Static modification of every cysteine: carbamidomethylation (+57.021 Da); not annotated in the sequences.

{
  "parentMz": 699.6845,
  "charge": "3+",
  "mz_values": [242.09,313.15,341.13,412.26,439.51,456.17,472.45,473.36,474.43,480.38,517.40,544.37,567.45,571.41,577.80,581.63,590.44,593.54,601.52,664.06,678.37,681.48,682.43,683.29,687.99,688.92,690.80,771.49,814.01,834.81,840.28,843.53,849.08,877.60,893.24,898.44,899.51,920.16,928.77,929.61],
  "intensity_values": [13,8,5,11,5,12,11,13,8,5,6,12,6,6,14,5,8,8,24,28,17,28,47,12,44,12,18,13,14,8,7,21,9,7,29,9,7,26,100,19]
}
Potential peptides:
* (+26)-SQAVQEHASTNM(ox)GLEAIIR | 0.75
* something else | 0.25
Ion assignments: y17++ 928.77 | y16++ 893.24 | b12++ 664.06 | y5 601.52 | y15++ 843.53 | b2 242.09 | y7 771.49 | y4 472.45 | b4 412.26 | b16++ 849.08 | b11++ 590.44 | b3 313.15 | b8 877.60 | y10++ 567.45 | b8++ 439.51

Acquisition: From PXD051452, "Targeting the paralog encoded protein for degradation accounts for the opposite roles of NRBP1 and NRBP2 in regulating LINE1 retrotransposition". The sample analysed here came from Homo sapiens. The study asks how the paralogous pseudokinases NRBP1 and NRBP2 regulate LINE1 retrotransposition. Endogenous NRBP1/2 was immunoprecipitated from MCF-7 cells with an antibody recognising both proteins and compared with a normal rabbit IgG control, in three replicates, to define the interactome. Conditions of this sample: strain: MCF-7; material: cells; extract: immunoprecipitate, in-gel trypsin digest. The sample was digested using trypsin. Low-resolution MS/MS; allow 0.5 m/z on fragment masses.